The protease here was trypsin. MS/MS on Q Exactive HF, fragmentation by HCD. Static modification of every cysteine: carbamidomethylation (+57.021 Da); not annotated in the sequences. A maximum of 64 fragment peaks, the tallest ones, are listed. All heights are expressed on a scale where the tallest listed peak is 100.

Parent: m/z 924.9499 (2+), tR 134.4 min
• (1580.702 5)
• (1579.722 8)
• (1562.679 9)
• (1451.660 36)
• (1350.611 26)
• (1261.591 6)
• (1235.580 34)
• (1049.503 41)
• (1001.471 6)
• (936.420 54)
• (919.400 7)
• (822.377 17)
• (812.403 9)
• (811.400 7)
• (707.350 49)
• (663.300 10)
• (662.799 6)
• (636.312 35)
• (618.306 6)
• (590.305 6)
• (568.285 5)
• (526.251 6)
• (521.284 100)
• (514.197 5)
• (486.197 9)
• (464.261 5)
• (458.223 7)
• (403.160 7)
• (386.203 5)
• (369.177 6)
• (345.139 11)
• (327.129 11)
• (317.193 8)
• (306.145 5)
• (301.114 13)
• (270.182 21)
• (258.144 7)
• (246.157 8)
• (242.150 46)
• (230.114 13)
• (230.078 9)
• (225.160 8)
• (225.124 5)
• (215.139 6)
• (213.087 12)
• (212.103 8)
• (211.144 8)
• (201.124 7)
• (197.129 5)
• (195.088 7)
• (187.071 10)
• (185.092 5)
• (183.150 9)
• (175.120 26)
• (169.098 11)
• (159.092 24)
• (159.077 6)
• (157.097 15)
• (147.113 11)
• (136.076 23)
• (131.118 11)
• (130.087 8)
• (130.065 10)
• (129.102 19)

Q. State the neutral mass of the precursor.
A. The calculation (m/z − 1.00728) × 2 returns 1847.885 Da.

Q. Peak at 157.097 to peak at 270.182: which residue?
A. Gap: 113.085 | Match: leucine or isoleucine (L/I) | Residue mass: 113.084

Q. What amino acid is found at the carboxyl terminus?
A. The residue is arginine (R).

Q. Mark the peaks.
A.
175.12  y(1) +R
246.16  y(2) +A
317.19  y(3) +A
464.26  y(4) +F
521.28  y(5) +G
636.31  y(6) +N(deam)
707.35  y(7) +A
822.38  y(8) +D
936.42  y(9) +N
1049.50  y(10) +I
1235.58  y(11) +W
1350.61  y(12) +D
1451.66  y(13) +T
1579.72  y(14) +Q
157.10  b(2) +GV
270.18  b(3) +I
919.40  y(9)-NH3
1562.68  y(14)-NH3
129.10  a(2)
159.08  int DA-CO
187.07  int DA
212.10  int QT-H2O
230.08  int ND
230.11  int QT
242.15  int IQ
301.11  int NDA
327.13  int QTD-H2O
345.14  int QTD
403.16  int TDW
458.22  int IQTD
159.09  W immonium

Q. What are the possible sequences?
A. GVIQTDWINDAN(deam)GFAAR
Reliability: near certain
Not ruled out: none found

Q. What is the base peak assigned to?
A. m/z 521.284 is y(5): the last 5 residues (GFAAR), charge 1+.

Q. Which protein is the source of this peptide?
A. Mannosyl-oligosaccharide glucosidase (mogs-1, Q19426, Caenorhabditis elegans), residues 160 to 176.

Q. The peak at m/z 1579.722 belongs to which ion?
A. The peak at m/z 1579.722 is the ion y(14), which here means the last 14 residues (QTDWINDANGFAAR), charge 1+.

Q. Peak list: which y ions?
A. y1, y2, y3, y4, y5, y6, y7, y8, y9, y10, y11, y12, y13 and y14.